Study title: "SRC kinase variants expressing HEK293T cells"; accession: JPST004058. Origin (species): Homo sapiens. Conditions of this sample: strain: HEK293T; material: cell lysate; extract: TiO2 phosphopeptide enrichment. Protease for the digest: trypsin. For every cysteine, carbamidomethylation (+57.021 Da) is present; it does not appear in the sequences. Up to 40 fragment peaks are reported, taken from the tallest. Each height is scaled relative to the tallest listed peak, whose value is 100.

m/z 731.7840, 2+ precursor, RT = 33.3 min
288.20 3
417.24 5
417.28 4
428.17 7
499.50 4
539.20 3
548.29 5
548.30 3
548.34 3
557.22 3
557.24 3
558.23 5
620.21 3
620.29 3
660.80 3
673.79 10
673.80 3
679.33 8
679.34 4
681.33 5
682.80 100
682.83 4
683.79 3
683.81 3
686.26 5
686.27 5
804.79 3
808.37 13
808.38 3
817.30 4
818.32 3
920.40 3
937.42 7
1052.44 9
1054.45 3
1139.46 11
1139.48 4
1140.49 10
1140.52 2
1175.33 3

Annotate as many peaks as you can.
288.20 = y2+, 417.24 = y3+, 428.17 = b5-H3PO4+, 548.29 = y4+, 557.22 = b6-H3PO4+, 679.33 = y5+, 682.80 = precursor-H3PO4++, 686.26 = b7-H3PO4+, 808.37 = y6+, 817.30 = b8-H3PO4+, 937.42 = y7+, 1052.44 = y8+, 1139.46 = y9+

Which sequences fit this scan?
GS(ph)VSDEEMMELR (fairly confident) or GSVS(ph)DEEMMELR (doubtful)
Localization is not certain.